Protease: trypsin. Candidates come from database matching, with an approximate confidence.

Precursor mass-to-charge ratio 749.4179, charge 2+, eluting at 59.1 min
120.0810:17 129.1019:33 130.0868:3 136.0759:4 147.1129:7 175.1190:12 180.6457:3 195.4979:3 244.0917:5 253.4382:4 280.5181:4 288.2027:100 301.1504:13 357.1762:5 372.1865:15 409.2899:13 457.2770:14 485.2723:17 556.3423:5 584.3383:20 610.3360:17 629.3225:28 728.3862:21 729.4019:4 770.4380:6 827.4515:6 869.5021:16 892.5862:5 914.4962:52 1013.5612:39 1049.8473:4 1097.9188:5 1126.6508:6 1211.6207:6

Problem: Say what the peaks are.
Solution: 288.20 -> y2; 914.50 -> y8; 1013.56 -> y9; 629.32 -> y5; 728.39 -> y6; 584.34 -> b6; 485.27 -> b5; 869.50 -> b9; 372.19 -> b4; 457.28 -> a5; 301.15 -> b3; 175.12 -> y1; 1126.65 -> y10; 770.44 -> b8; 827.45 -> y7; 357.18 -> int(GDAL); 556.34 -> a6; 244.09 -> int(GDA)

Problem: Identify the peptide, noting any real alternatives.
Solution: KGDALVSVVPEDLR (99%)

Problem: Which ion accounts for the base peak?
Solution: The peak at m/z 288.2027 is y2: the last 2 residues (LR), charge 1+.

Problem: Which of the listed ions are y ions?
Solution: y1, y2, y5, y6, y7, y8, y9 and y10.